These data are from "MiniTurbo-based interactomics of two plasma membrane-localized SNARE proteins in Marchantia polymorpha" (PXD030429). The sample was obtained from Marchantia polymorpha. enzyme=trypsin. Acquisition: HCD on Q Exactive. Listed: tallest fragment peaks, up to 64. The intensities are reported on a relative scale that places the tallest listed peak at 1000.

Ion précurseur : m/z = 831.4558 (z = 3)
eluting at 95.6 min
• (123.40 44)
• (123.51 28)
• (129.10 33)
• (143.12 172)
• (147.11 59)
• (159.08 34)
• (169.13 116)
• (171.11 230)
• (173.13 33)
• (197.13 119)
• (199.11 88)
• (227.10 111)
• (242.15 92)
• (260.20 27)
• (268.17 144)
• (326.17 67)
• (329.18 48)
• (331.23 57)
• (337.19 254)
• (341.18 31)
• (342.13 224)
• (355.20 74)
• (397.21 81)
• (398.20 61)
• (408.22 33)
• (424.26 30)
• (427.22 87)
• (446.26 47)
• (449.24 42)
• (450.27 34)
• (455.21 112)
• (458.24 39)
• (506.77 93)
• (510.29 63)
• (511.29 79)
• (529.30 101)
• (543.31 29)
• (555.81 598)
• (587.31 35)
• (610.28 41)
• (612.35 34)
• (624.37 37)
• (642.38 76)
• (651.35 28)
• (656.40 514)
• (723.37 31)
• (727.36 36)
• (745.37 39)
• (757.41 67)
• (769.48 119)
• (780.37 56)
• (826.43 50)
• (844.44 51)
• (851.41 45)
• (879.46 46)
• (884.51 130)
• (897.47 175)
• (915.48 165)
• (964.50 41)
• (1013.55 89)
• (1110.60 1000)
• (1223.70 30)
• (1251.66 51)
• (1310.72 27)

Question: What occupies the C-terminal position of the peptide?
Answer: K, lysine.

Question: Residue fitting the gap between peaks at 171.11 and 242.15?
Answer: The gap comes to 71.04. The residue that fits is alanine (A), residue mass 71.04.

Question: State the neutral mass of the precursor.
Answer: M = (m/z − 1.00728) × 3 = 2491.346 Da.

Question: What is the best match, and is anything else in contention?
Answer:
#1 AVASSLLDSAPVASLPEDIPLDALK (prob. 0.99)

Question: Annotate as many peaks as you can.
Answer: y10 at 1110.60, y10 2+ at 555.81, y6 at 656.40, b2 at 171.11, int PED at 342.13, b10-H2O at 897.47, a2 at 143.12, b10 at 915.48, int APV at 268.17, y8 at 884.51, y7 at 769.48, int PV at 197.13, int PV-CO at 169.13, int LPED at 455.21, int PE at 227.10, b6 at 529.30, b3 at 242.15, y9 at 1013.55, int PE-CO at 199.11, int SLPE at 427.22, int PLDA at 397.21, b6-H2O at 511.29, b7 at 642.38, int SAPV at 355.20, b8 at 757.41, int DIP at 326.17, int PLDAL at 510.29, b5-H2O at 398.20, y1 at 147.11, y3 at 331.23, b9 at 844.44, b14-H2O at 1251.66, b9-H2O at 826.43, b4 at 329.18, y4 at 446.26, b7-H2O at 624.37, y11 2+ at 612.35, int AS at 159.08, y1-H2O at 129.10, y11 at 1223.70, y2 at 260.20, y12 at 1310.72

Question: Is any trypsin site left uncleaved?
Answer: None.

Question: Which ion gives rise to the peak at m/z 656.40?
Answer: m/z 656.40 = y6; the last 6 residues (PLDALK), charge 1+.

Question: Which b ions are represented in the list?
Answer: b2, b3, b4, b6, b7, b8, b9 and b10.